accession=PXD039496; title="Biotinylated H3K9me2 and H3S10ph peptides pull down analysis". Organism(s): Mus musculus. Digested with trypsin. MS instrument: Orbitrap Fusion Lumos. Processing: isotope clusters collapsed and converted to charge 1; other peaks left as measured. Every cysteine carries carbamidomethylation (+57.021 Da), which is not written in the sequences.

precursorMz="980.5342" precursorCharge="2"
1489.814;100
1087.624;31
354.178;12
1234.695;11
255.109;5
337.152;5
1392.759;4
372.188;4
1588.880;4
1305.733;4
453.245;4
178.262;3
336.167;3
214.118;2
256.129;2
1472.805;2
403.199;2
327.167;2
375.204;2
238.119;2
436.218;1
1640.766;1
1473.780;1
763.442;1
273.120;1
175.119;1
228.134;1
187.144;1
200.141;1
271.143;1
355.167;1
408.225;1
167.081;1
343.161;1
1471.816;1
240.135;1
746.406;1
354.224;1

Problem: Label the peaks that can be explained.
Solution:
y(1) +R	175.119
y(6)	763.442
y(9) +PNL	1087.624
y(10) +F	1234.695
y(11) +A	1305.733
y(12) +S	1392.759
y(13) +P	1489.814
y(14) +V	1588.880
b(2) +VN	214.118
b(3) +G	271.143
b(4) +T	372.188
y(13)-18	1471.816
y(13)-17	1472.805
b(4)-18	354.178
b(5)-18	453.245
internal-NL-28	200.141
internal-NL	228.134
internal-PSA-18	238.119
internal-NGT-18	255.109
internal-PSA	256.129
internal-NGT	273.120
internal-PSAF	403.199

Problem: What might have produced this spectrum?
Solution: {"VNGTVPSAFPNLYQLALR": "firm"}

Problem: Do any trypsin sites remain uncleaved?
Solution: Missed sites: 0.